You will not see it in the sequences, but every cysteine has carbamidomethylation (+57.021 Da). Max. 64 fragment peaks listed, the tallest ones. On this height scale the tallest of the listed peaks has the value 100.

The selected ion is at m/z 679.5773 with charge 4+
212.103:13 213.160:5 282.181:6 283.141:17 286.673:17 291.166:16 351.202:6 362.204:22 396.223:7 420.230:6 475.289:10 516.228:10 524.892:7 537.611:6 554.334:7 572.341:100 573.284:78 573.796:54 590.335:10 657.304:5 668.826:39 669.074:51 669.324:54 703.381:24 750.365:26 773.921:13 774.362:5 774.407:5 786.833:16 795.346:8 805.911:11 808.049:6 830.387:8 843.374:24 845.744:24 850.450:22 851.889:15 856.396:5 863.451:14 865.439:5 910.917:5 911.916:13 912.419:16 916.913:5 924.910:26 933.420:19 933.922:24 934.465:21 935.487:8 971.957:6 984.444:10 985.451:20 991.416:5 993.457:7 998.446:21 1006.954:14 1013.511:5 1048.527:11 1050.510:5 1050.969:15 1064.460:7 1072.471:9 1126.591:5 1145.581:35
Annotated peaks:
- y3, 291.166
- y4, 362.204
- y5, 475.289
- y6, 572.341
- y6^2+, 286.673
- y7, 703.381
- y8, 850.450
- y9, 1013.511
- y10, 1126.591
- y21^3+, 808.049
- y22^3+, 845.744
- b13^2+, 795.346
- b14^2+, 851.889
- b15^2+, 933.420
- b16^2+, 1006.954
- b17^2+, 1072.471
- y6-H2O, 554.334
- b13-NH3^2+, 786.833
- b14-NH3^2+, 843.374
- b15-NH3^2+, 924.910
- b16-NH3^2+, 998.446
- int(PLA), 282.181
- b15^2+ M+1, 933.922
Best match: [+43.0058]-HLDRGYNSCARTDLYFMPLAGSK
Conf.: secure
Formula: C117H179N35O36S2
Cleavages seen: 10 of 22
Species: Homo sapiens
Measured neutral mass: 2714.280 Da

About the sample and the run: The sample comes from Homo sapiens. Recorded for this sample: strain: U2OS; treatment: hydroxyurea; time: 2 h; extract: His10-SUMO-2 conjugate purification (denaturing). Digestion enzyme: trypsin. Precursors were fragmented using HCD.